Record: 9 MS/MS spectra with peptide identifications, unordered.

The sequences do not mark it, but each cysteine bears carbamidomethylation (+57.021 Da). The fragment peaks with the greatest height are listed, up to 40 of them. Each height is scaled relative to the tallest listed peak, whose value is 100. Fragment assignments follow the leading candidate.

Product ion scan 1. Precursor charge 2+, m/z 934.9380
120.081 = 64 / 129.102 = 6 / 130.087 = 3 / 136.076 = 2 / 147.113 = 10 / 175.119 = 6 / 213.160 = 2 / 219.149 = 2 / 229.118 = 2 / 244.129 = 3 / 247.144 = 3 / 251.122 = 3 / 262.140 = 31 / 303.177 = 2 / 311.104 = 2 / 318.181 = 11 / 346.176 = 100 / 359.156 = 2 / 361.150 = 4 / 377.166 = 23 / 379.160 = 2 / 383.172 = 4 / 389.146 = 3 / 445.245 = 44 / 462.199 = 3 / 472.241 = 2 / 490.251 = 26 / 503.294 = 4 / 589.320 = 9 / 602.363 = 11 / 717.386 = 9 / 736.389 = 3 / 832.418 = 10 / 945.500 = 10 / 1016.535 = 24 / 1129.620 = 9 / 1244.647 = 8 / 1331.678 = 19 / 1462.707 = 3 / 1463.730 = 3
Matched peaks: y1 +R = 175.119, y2 +Q = 303.177, y4 +SI = 503.294, y5 +V = 602.363, y6 +D = 717.386, y7 +D = 832.418, y8 +I = 945.500, y9 +A = 1016.535, y10 +I = 1129.620, y11 +D = 1244.647, y12 +S = 1331.678, y13 +M = 1462.707, b4-H2O = 389.146, Imm-F = 120.081
Likeliest peptide: GN(deam)SFMSDIAIDDVSIQR
Probability: 0.95

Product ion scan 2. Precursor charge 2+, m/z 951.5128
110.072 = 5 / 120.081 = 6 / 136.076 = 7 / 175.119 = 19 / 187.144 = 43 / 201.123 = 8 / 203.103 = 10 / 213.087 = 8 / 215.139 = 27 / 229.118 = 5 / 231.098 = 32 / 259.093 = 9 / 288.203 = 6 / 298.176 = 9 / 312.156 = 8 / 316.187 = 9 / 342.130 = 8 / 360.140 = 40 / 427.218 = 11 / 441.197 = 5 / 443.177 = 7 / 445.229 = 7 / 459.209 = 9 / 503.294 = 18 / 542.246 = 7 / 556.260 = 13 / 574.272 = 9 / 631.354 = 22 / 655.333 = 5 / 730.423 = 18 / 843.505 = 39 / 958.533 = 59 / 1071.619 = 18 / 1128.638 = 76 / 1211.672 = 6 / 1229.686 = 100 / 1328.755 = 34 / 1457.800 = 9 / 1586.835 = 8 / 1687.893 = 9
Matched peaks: y1 +R = 175.119, y2 +I = 288.203, y4 +SQ = 503.294, y5 +Q = 631.354, y6 +V = 730.423, y7 +L = 843.505, y8 +D = 958.533, y9 +I = 1071.619, y10 +G = 1128.638, y11 +T = 1229.686, y12 +V = 1328.755, y13 +E = 1457.800, y14 +E = 1586.835, y15 +T = 1687.893, b2 +TI = 215.139, b3 +T = 316.187, b4 +E = 445.229, b5 +E = 574.272, y11-H2O = 1211.672, b3-H2O = 298.176, b4-H2O = 427.218, b5-H2O = 556.260, b6-H2O = 655.333, a2 = 187.144, internal VT = 201.123, internal TE-CO = 203.103, internal TE-H2O = 213.087, internal EV = 229.118, internal TE = 231.098, internal EE = 259.093, internal TEE-H2O = 342.130, internal TEE = 360.140, internal TEEV = 459.209
Likeliest peptide: TITEEVTGIDLVQSQIR
Probability: 0.99

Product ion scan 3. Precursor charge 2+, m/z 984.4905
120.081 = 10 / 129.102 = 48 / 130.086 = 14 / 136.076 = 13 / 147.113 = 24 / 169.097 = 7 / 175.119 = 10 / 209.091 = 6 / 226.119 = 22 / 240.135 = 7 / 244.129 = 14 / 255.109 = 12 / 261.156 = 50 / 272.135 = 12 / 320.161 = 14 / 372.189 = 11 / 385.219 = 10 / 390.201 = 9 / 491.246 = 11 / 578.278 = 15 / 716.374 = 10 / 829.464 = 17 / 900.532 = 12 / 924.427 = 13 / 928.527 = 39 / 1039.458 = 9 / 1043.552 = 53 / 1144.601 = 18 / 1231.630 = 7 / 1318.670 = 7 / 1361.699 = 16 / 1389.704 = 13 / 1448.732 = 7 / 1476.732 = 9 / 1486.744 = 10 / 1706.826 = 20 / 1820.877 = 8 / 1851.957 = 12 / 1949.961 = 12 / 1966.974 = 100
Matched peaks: y1 +K = 147.113, y2 +N = 261.156, y3 +E = 390.201, y4 +T = 491.246, y5 +S = 578.278, y9 = 924.427, y10 +D = 1039.458, y17 = 1851.957, b2 +DR = 272.135, b3 +L = 385.219, b6 +PSF = 716.374, b7 +L = 829.464, b8 +V = 928.527, b9 +D = 1043.552, b10 +T = 1144.601, b11 +S = 1231.630, b12 +S = 1318.670, b13 +A = 1389.704, b14 +S = 1476.732, b16 +TE = 1706.826, b17 +N = 1820.877, y1-H2O = 129.102, y1-NH3 = 130.086, y2-NH3 = 244.129, y3-H2O = 372.189, b2-NH3 = 255.109, a8 = 900.532, a13 = 1361.699, a14 = 1448.732, precursor = 1966.974, Imm-F = 120.081
Likeliest peptide: DRLPSFLVDTSSASTENK isolated at M+1
Probability: 0.99

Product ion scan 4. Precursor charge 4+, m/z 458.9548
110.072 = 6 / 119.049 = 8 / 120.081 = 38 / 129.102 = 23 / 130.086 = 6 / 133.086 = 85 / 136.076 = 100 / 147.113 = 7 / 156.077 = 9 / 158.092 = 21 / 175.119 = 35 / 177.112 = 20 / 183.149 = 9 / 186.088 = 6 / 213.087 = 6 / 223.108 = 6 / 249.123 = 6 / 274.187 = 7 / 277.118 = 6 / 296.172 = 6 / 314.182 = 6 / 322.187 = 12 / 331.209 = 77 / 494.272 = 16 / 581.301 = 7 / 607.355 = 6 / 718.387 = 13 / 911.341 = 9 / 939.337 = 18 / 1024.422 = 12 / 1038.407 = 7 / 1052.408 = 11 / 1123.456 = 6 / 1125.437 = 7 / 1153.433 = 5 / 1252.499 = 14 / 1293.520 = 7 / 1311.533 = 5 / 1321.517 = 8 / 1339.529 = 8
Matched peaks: y1 +R = 175.119, y2 +V = 274.187, y3 +G = 331.209, y4 +Y = 494.272, y5 +S = 581.301, b8 = 939.337, b10 +LA = 1123.456, b11 +E = 1252.499, b12 +S = 1339.529, y1-NH3 = 158.092, y3-NH3 = 314.182, b12-H2O = 1321.517, a8 = 911.341, a12 = 1311.533, Imm-Y = 136.076
Likeliest peptide: VDATQEQELAESYGVR, carrying a calcium ion in place of two protons (+37.947 Da) at an undetermined site
Probability: 0.90

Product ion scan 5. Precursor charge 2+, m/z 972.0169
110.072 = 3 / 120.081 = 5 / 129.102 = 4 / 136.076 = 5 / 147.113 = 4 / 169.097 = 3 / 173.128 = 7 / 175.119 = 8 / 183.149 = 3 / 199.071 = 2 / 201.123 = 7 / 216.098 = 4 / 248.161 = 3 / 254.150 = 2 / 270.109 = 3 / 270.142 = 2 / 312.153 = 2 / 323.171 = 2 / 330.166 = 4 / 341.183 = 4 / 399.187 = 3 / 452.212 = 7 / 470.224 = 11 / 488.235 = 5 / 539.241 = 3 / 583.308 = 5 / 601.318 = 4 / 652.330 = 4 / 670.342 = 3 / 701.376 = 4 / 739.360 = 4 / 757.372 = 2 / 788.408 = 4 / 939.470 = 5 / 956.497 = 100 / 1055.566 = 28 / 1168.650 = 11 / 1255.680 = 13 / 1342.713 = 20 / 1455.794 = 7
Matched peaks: y1 +R = 175.119, y6 = 701.376, y7 +S = 788.408, y9 +PA = 956.497, y10 +V = 1055.566, y11 +L = 1168.650, y12 +S = 1255.680, y13 +S = 1342.713, y14 +L = 1455.794, b2 +SI = 201.123, b3 +E = 330.166, b5 +SA = 488.235, b6 +L = 601.318, y9-NH3 = 939.470, b3-H2O = 312.153, b4-H2O = 399.187, b5-H2O = 470.224, b6-H2O = 583.308, b7-H2O = 670.342, b8-H2O = 757.372, a2 = 173.128, internal PA = 169.097, internal ASG = 216.098, internal GPV = 254.150, internal SGPV = 341.183
Likeliest peptide: SIESALSSLVPASGPVLCR
Probability: 0.99

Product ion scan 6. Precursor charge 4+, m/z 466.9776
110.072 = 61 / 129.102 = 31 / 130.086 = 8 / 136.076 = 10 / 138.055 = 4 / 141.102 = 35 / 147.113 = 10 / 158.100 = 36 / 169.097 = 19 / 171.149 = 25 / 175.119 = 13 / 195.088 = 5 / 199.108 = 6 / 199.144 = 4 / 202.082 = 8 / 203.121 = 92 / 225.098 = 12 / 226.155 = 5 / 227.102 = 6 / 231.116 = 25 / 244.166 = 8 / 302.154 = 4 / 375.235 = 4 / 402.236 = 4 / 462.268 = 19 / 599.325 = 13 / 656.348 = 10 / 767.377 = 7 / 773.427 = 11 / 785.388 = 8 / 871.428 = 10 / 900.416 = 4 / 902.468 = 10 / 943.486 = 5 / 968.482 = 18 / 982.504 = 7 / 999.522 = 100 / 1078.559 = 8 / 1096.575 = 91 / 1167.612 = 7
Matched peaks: y1 +R = 175.119, y3 +LS = 375.235, y4 +S = 462.268, y5 +H = 599.325, y6 +G = 656.348, y7 +E = 785.388, y8 +D = 900.416, b2 +VV = 199.144, y7-H2O = 767.377, a2 = 171.149, Imm-H = 110.072
Likeliest peptide: VVSNNHSNIDEGHSLSR
Probability: 0.99

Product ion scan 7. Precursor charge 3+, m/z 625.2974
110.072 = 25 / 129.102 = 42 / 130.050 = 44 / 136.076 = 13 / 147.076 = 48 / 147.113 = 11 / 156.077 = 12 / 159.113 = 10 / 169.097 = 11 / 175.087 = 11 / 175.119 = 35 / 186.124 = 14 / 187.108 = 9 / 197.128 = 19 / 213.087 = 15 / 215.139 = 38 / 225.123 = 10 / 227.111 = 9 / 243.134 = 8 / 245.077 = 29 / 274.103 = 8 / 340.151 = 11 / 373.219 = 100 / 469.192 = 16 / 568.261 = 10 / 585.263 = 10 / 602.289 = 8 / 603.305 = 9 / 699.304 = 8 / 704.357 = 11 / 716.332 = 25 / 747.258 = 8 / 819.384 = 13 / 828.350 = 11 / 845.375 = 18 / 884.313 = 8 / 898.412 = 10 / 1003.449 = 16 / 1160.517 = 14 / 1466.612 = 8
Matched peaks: y1 +R = 175.119, y3 +PT = 373.219, y5 +ND = 602.289, y6 +N = 716.332, y7 +E = 845.375, y10 +N(deam)SI = 1160.517, b2 +EL = 243.134, y5-NH3 = 585.263, y6-NH3 = 699.304, y7-NH3 = 828.350, b2-H2O = 225.123, b3-H2O = 340.151, b4-H2O = 469.192, b5-H2O = 568.261, b8-H2O = 898.412, a2 = 215.139, internal DP = 213.087, internal DE = 245.077
Likeliest peptide: ELDEVKN(deam)SIENNDPTR
Probability: 0.85
Other possibilities: another sequence or form (0.15)

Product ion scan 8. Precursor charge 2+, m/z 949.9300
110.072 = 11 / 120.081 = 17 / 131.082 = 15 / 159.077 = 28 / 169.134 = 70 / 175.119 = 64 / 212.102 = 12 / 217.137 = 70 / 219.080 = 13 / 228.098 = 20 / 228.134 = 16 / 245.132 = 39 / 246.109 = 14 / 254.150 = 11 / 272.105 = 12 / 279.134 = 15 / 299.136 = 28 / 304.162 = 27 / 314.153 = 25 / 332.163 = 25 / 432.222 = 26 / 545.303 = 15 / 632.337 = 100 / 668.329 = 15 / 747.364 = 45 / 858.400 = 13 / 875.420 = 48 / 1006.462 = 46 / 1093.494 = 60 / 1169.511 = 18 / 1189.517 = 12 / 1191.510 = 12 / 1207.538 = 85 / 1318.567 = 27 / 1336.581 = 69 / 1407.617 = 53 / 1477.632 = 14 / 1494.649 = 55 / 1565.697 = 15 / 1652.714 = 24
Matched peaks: y1 +R = 175.119, y2 +E = 304.162, y3 +Q = 432.222, y4 +L = 545.303, y5 +S = 632.337, y6 +D = 747.364, y7 +Q = 875.420, y8 +M = 1006.462, y9 +S = 1093.494, y10 +N = 1207.538, y11 +E = 1336.581, y12 +A = 1407.617, y13 +S = 1494.649, y14 +A = 1565.697, y15 +S = 1652.714, b2 +LM = 245.132, b3 +S = 332.163, y7-NH3 = 858.400, y10-H2O = 1189.517, y11-H2O = 1318.567, y13-NH3 = 1477.632, b3-H2O = 314.153, a2 = 217.137, internal SA-CO = 131.082, internal SA = 159.077, internal MS = 219.080, internal SAS-H2O = 228.098, internal SAS = 246.109
Likeliest peptide: LMSASAENSMQDSLQER isolated at M+2
Probability: 0.99

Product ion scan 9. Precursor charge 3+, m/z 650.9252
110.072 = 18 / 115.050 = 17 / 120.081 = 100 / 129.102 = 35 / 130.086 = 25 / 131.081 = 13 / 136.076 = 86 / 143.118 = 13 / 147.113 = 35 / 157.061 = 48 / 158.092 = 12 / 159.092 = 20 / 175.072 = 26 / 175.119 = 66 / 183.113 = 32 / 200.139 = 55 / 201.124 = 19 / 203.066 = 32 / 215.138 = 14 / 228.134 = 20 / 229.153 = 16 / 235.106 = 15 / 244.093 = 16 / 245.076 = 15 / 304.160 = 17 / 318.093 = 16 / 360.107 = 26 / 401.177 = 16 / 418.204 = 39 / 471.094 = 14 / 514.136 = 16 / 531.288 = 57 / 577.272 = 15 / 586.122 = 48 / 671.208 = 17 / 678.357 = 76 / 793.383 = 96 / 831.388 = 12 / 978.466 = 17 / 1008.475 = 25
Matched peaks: y1 +R = 175.119, y2 +E = 304.160, y3 +N = 418.204, y4 +L = 531.288, y5 +F = 678.357, y6 +D = 793.383, b2 +SD = 203.066, b3 +D = 318.093, b4 +E(al) = 471.094, b5 +D = 586.122, y1-NH3 = 158.092, y3-NH3 = 401.177, a2 = 175.072, internal LN-CO = 200.139, internal LN = 228.134, internal NE = 244.093, Imm-F = 120.081
Likeliest peptide: SDDEDIMNDVDFLNER plus an aluminium ion in place of three protons (+23.958 Da), site not determined
Probability: 0.90

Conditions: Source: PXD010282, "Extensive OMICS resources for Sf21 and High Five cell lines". The study's record names Spodoptera frugiperda and Trichoplusia ni. Proteogenomic resource study building genome assemblies and gene predictions for the insect cell lines Sf21 (Spodoptera frugiperda) and High Five (Trichoplusia ni). Deep proteomes of each cell line were acquired to validate predicted genes; there is no experimental treatment. Proteins were proteolysed with trypsin. These are deconvoluted peaks, so an ion of higher charge, the precursor included, can appear at its 1+ m/z.